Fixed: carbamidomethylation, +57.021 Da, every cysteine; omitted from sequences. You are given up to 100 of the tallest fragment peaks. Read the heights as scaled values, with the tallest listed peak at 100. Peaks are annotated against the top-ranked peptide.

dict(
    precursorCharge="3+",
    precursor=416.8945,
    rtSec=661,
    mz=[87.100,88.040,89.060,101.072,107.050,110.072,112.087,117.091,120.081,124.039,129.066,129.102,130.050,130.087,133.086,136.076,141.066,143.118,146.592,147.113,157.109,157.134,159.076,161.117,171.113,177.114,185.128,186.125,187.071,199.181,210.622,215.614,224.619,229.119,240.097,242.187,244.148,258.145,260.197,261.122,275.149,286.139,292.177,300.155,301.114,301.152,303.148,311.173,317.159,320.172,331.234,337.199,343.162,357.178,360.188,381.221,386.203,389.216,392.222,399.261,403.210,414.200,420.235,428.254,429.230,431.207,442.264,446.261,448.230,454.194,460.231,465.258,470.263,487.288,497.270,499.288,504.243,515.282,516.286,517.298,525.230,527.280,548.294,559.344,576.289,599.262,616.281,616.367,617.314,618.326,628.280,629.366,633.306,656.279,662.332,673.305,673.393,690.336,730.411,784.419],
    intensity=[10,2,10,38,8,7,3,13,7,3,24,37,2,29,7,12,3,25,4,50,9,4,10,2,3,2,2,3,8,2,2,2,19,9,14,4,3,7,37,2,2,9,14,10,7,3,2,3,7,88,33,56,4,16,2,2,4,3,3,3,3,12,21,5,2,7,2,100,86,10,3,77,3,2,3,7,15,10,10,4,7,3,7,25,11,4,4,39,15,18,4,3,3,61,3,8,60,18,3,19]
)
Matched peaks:
| m/z | ion |
|---|---|
| 88.040 | D immonium |
| 101.072 | Q immonium |
| 112.087 | R-17 immonium |
| 129.102 | y1-18 |
| 130.087 | y1-17 |
| 136.076 | Y immonium |
| 143.118 | int(GI-28) |
| 147.113 | y1 |
| 157.134 | int(AL-28) |
| 159.076 | int(DA-28) |
| 171.113 | int(GI) |
| 185.128 | int(AL) |
| 187.071 | int(DA) |
| 215.614 | b3-18^2 |
| 224.619 | b3^2 |
| 229.119 | int(ID) |
| 242.187 | y2-18 |
| 260.197 | y2 |
| 286.139 | int(GID) |
| 292.177 | a2 |
| 300.155 | int(IDA) |
| 303.148 | b2-17 |
| 317.159 | b5^2 |
| 320.172 | b2 |
| 331.234 | y3 |
| 337.199 | y7^2 |
| 343.162 | int(GGID) |
| 357.178 | int(GIDA) |
| 392.222 | y8-18^2 |
| 420.235 | a3 |
| 428.254 | y4-18 |
| 429.230 | y4-17 |
| 431.207 | b3-17 |
| 446.261 | y4 |
| 448.230 | b3 |
| 465.258 | y9^2 |
| 548.294 | a4 |
| 559.344 | y5 |
| 576.289 | b4 |
| 616.281 | b5-17 |
| 616.367 | y6 |
| 633.306 | b5 |
| 673.305 | b6-17 |
| 673.393 | y7 |
| 690.336 | b6 |
| 784.419 | y8-17 |
Top hit: RYQQGGIDALK (confidence 0.99)
Modifications: none
Molecular formula: C54H89N17O17
Monoisotopic mass: 1247.6622 Da
Precursor error: -0.5 ppm
Matched intensity: 73%
Neutral mass: 1247.662 Da
Probable co-eluting peptide: GKDTLILDNQK (3+), giving b2 186.125, b3 301.152, y3 389.216, y4 504.243, b5 515.282, y6 730.411

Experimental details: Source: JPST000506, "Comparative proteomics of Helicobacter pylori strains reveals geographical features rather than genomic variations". The sample: organism: Helicobacter pylori. Proteins were subjected to digestion with trypsin.